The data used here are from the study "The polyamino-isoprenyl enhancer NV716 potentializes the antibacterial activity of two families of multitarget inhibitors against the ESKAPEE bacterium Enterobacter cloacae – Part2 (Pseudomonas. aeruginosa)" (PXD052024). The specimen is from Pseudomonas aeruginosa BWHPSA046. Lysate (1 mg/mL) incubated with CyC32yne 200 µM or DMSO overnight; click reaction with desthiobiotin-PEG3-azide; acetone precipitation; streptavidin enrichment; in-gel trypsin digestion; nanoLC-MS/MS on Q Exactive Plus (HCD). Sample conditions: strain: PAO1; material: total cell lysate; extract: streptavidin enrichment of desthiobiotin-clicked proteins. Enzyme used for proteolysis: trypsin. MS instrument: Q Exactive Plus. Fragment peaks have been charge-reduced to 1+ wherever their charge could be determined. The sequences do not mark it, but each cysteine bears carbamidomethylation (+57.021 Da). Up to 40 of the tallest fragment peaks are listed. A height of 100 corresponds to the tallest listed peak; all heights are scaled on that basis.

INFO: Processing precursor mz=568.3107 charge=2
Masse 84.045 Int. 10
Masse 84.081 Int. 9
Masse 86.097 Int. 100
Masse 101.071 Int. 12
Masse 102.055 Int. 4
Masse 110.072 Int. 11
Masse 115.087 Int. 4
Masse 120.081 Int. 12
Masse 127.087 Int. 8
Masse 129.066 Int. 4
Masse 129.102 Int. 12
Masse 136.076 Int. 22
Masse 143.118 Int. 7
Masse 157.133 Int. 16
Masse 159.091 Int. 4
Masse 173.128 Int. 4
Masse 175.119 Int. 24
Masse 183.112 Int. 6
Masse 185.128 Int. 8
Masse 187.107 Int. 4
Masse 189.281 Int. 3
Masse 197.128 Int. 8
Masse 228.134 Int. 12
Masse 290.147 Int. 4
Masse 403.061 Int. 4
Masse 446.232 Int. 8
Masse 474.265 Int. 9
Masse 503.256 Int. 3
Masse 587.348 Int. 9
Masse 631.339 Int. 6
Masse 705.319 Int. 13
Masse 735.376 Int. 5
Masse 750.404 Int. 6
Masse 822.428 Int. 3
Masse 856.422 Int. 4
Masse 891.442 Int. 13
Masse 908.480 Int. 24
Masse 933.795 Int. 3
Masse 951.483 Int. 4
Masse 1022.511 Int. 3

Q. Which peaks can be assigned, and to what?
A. y1 175.12, y2 290.15, y4 474.27, y5 587.35, y6 750.40, y8 908.48, y9 1022.51, b2 228.13, y8-NH3 891.44, y8-NH3 2+ 446.23, y9-NH3 2+ 503.26, internal-LA-CO 157.13, internal-LA 185.13, imm L/I 86.10, imm Y 136.08

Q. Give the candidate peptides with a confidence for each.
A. LNSAYLALDR, 0.99

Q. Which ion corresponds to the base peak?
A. The peak at m/z 86.097 is imm L/I: the immonium ion of leucine or isoleucine.

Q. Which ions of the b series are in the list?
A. b2.

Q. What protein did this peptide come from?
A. Uncharacterized protein PA3568 (PA3568, P28812), residues 51 to 60.